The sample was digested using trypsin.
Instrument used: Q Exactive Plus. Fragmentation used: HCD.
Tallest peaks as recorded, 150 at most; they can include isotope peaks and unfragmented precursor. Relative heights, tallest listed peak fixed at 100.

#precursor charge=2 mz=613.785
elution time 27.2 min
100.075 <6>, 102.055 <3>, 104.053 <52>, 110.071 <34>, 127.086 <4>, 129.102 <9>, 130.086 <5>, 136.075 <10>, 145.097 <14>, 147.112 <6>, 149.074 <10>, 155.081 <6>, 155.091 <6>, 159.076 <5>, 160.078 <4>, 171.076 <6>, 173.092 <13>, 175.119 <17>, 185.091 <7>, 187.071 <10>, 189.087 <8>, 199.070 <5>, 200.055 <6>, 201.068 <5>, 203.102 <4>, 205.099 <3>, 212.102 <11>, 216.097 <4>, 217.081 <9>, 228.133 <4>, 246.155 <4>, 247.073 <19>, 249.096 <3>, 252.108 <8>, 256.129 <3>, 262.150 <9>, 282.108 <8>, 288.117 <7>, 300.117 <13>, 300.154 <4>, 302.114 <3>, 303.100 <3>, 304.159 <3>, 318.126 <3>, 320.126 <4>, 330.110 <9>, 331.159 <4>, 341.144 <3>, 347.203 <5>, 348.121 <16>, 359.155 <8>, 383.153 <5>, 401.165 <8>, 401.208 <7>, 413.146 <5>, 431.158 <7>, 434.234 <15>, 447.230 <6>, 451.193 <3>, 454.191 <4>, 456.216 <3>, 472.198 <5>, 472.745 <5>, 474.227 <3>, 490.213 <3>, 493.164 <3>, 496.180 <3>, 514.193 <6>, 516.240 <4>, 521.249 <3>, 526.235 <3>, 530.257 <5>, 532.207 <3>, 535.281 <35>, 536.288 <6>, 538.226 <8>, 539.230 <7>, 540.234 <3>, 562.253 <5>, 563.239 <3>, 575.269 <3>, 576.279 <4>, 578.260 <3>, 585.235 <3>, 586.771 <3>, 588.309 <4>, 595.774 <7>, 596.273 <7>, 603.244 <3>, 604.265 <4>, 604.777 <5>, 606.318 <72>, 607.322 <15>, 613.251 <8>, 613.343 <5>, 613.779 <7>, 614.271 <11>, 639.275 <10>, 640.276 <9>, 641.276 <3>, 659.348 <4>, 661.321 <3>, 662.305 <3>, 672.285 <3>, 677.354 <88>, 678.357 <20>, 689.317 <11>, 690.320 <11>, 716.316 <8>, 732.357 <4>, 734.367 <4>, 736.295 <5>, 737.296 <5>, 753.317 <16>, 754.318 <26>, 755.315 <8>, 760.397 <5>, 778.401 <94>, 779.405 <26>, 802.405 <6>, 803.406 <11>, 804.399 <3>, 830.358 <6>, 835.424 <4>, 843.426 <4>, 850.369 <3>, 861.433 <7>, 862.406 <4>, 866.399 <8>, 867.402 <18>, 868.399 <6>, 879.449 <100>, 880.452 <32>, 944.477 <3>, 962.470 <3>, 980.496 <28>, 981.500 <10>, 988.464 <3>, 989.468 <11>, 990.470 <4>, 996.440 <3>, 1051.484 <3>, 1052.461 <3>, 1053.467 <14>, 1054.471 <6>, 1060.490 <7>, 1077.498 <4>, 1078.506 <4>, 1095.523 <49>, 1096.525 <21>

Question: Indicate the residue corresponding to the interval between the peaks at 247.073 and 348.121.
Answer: The peaks are 101.048 apart, matching threonine (T) with residue mass 101.048.

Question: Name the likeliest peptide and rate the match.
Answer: MN[Deamidated]TTTAATSTAR, confident, 99%

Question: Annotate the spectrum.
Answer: 175.119 y1 | 246.155 y2 | 347.203 y3 | 434.234 y4 | 535.281 y5 | 606.318 y6 | 677.354 y7 | 778.401 y8 | 879.449 y9 | 980.496 y10 | 1095.523 y11 | 247.073 b2 | 348.121 b3 | 1052.461 b11 | 588.309 y6-H2O | 659.348 y7-H2O | 760.397 y8-H2O | 861.433 y9-H2O | 1078.506 y11-NH3 | 330.110 b3-H2O | 431.158 b4-H2O | 532.207 b5-H2O | 603.244 b6-H2O | 320.126 a3 | 604.777 p-H2O 2+ | 145.097 int(TA-CO) | 155.081 int(TA-H2O) | 171.076 int(TS-H2O) | 173.092 int(TA) | 185.091 int(TT-H2O) | 189.087 int(TS) | 199.070 int(N[Deamidated]T-H2O) | 203.102 int(TT) | 217.081 int(N[Deamidated]T) | 300.117 int(N[Deamidated]TT-H2O) | 318.126 int(N[Deamidated]TT) | 331.159 int(AATS) | 104.053 imm(M) | 536.288 y5 13C | 607.322 y6 13C | 678.357 y7 13C | 779.405 y8 13C | 880.452 y9 13C | 981.500 y10 13C | 1096.525 y11 13C

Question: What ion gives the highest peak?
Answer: The identity of the m/z 879.449 peak is y9: the last 9 residues (TTAATSTAR), charge 1+.

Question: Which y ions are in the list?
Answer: y1, y2, y3, y4, y5, y6, y7, y8, y9, y10 and y11.